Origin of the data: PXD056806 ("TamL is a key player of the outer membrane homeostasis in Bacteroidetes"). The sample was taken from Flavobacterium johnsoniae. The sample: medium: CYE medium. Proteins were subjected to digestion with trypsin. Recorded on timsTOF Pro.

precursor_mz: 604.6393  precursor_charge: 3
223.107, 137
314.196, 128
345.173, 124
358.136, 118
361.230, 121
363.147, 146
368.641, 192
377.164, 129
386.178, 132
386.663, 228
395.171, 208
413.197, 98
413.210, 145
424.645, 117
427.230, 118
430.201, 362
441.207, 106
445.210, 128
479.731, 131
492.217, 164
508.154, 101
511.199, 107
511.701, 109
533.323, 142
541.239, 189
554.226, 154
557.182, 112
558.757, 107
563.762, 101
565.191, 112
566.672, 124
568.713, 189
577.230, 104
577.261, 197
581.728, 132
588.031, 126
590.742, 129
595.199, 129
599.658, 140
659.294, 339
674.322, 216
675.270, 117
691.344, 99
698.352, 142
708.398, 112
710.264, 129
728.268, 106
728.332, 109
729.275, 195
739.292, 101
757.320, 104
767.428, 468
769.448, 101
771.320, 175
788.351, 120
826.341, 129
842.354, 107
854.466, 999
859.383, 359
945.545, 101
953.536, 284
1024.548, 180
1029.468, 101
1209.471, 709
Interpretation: ITSENNEAVSYASVSIK
Conf.: fairly confident
Close rivals: none
PTMs: none | Elemental formula: C77H126N20O30 | Monoisotopic mass: 1810.8949 Da | Error: +0.7 ppm | Matched intensity: 31% | Bond coverage: 7 of 16 | Protein: Iron complex outermembrane recepter protein (SAMN05444388_11214, A0A1M5TRN1) | Location: 27-43 | Order taken from the database: I1-E4, Y11-A12, S13-K17
Assignments:
* 533.323 = y5
* 767.428 = y7
* 854.466 = y8
* 953.536 = y9
* 1024.548 = y10
* 691.344 = y13^2
* 659.294 = b6
* 788.351 = b7
* 859.383 = b8
* 413.197 = b4-18
* 771.320 = b7-17
* 842.354 = b8-17
* 358.136 = int. ENN